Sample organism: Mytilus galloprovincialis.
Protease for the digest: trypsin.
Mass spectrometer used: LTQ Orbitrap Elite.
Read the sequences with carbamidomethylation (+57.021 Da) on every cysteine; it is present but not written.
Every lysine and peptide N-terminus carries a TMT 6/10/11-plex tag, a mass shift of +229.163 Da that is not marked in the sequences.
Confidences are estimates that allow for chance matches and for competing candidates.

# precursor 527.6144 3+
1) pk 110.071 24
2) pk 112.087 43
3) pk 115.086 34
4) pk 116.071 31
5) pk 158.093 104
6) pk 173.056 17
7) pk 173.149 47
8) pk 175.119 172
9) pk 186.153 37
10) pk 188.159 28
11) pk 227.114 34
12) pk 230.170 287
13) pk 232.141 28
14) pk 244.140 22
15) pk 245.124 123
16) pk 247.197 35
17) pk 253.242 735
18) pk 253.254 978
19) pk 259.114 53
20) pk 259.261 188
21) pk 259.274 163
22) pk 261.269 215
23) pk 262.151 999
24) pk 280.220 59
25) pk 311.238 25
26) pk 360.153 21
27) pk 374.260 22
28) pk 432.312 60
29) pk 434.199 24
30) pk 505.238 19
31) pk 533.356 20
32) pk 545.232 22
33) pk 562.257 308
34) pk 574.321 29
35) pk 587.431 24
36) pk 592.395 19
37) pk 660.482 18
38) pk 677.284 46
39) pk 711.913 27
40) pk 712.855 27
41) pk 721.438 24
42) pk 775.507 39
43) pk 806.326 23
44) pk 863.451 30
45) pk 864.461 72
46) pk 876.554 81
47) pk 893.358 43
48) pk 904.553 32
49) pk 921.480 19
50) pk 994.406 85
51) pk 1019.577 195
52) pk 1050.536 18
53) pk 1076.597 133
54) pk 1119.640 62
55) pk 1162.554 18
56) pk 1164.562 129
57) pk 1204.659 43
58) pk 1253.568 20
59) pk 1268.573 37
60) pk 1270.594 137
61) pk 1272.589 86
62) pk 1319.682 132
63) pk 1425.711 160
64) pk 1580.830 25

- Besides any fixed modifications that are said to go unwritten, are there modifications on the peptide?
  Nope.

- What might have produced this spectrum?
    KTSEDGAGDSR - very high

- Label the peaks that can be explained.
  y1 at 175.119, y2 at 262.151, y4 at 434.199, y5 at 505.238, y6 at 562.257, y7 at 677.284, y8 at 806.326, y9 at 893.358, y10 at 994.406, b1 at 587.431, b3 at 775.507, b4 at 904.553, b5 at 1019.577, b6 at 1076.597, b7++ at 574.321, b8 at 1204.659, b9 at 1319.682, y1-NH3 at 158.093, y2-H2O at 244.140, y2-NH3 at 245.124, y3-NH3 at 360.153, y6-NH3 at 545.232, a2 at 660.482, a4 at 876.554, precursor at 1580.830, imm(R-NH3) at 112.087, tag ion at 230.170

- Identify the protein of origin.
  Apoptotic chromatin condensation inducer in the nucleus (MGAL_10B081084, A0A8B6DJZ2), residues 132 to 142.

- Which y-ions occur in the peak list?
  y1, y2, y4, y5, y6, y7, y8, y9 and y10.

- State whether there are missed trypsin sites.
  1, after K1.